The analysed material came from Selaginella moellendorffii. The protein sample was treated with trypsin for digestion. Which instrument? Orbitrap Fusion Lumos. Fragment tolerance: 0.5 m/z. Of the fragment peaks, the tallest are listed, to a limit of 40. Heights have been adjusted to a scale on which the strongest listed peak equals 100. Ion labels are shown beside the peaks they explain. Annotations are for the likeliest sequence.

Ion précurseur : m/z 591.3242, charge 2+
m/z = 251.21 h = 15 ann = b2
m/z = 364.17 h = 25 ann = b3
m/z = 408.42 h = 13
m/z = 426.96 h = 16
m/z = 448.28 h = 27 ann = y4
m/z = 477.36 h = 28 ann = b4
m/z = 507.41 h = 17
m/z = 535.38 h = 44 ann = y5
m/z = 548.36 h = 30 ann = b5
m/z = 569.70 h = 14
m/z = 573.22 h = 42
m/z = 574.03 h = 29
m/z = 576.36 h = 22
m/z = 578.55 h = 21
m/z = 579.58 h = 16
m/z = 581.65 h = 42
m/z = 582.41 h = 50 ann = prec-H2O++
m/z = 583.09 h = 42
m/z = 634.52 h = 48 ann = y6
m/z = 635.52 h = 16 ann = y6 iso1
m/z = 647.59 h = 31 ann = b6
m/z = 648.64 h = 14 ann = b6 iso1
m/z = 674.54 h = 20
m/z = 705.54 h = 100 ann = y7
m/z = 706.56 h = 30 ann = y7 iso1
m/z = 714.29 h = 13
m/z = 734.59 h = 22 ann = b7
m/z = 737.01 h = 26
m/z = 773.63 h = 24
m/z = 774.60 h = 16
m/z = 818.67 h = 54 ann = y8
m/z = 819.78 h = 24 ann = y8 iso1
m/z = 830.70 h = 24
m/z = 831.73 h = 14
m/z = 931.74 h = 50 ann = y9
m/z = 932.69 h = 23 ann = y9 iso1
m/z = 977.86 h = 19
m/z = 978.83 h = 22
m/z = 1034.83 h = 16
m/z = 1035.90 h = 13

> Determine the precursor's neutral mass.
First m/z − 1.00728, then × 2: 1180.634 Da.

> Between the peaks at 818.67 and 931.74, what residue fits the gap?
Between the peaks lies a gap of 113.07, matching leucine or isoleucine (L/I), for which the residue mass is 113.08.

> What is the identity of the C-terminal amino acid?
Lysine, i.e. K.

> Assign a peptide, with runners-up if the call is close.
SYLIAVSTEAK - 0.99

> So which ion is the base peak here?
The ion observed at m/z 705.54 is y7. It represents the last 7 residues (AVSTEAK), charge 1+.

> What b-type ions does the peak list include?
b2, b3, b4, b5, b6 and b7.

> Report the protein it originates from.
Photosystem I reaction center subunit III (SELMODRAFT_36775, D8SKS2), residues 137 to 147; it is shared, with other genes numbering 1.